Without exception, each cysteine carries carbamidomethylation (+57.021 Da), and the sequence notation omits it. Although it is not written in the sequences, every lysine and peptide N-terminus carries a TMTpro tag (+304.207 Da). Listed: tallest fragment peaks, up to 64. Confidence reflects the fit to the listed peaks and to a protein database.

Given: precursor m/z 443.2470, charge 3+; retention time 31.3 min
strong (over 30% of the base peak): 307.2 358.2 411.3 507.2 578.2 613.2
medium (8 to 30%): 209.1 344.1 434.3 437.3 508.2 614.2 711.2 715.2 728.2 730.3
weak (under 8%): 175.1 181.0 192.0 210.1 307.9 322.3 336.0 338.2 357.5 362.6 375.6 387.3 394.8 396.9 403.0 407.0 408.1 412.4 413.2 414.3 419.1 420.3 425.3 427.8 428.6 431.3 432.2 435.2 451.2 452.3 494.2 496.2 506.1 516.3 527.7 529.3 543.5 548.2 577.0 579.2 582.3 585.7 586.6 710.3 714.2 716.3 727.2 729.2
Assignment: SDAHPELVR
Confidence: 0.99
Mods: only the fixed ones; Theoretical neutral mass: 1326.7217 Da; Precursor error: -1.9 ppm; Intensity explained: 67%; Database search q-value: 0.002; Protein match: KN motif and ankyrin repeat domain-containing protein 2 (KANK2, Q63ZY3); Protein positions: 634-642; Organism: Homo sapiens; Measured neutral mass: 1326.719 Da; Order taken from the database: S1-D2
Marked peaks:
175.1  y1
387.3  y3
516.3  y4
613.2  y5
307.2  y5++
411.3  y7++
507.2  b2
578.2  b3
715.2  b4
358.2  b4++
527.7  b7++
437.3  prec-H2O+++
508.2  b2 iso1
579.2  b3 iso1
614.2  y5 iso1
716.3  b4 iso1

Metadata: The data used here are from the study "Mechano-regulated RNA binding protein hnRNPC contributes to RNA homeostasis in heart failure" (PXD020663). Sample species: Homo sapiens. The peptides result from digestion with trypsin. Spectra were recorded on Orbitrap Fusion Lumos using CID fragmentation. Fragments were measured at unit resolution, so match them within 0.5 m/z.